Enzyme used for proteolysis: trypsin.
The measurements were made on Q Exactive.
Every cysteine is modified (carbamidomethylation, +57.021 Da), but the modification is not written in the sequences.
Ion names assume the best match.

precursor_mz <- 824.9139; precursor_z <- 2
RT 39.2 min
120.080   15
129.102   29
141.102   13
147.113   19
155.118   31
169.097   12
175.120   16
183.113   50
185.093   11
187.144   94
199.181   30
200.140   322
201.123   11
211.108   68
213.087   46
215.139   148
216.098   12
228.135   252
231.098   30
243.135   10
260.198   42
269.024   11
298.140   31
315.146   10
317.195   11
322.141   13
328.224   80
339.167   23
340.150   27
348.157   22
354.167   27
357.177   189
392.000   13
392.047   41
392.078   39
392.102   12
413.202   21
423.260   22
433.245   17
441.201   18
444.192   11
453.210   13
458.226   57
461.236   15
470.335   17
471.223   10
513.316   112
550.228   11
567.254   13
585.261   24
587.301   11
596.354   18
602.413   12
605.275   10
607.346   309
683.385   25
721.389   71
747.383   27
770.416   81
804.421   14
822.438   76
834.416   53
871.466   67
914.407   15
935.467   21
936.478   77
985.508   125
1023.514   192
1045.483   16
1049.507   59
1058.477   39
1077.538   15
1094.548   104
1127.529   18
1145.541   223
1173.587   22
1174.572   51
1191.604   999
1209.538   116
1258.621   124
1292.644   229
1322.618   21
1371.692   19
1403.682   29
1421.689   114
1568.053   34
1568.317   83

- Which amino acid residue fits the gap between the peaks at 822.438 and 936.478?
  The residue mass of asparagine (N) is 114.043, which matches the gap of 114.040.

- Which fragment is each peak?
  1191.604 y11 | 200.140 a2 | 607.346 y5 | 228.135 b2 | 1292.644 y12 | 1023.514 y9 | 357.177 b3 | 215.139 int(LE-CO) | 1209.538 b12-NH3 | 1421.689 y13 | 1094.548 y10 | 936.478 y8 | 822.438 y7 | 721.389 y6 | 211.108 b2-NH3 | 458.226 b4 | 1174.572 y11-NH3 | 213.087 int(ET-H2O) | 260.198 y2 | 231.098 int(ET) | 129.102 y1-H2O | 1403.682 y13-H2O | 340.150 b3-NH3 | 585.261 int(PASNTN) | 339.167 b3-H2O | 1173.587 y11-H2O | 348.157 int(PSY) | 423.260 y3 | 147.113 y1 | 441.201 b4-NH3 | 804.421 y7-H2O | 141.102 int(PA-CO) | 169.097 int(PA) | 216.098 int(NT) | 587.301 y11-H2O++ | 185.093 int(PS) | 471.223 int(PASNT) | 243.135 int(LE)

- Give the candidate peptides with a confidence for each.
  NLETPASNTNPSYLK, almost certain

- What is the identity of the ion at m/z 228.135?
  The peak at m/z 228.135 is b2: the first 2 residues (NL), charge 1+.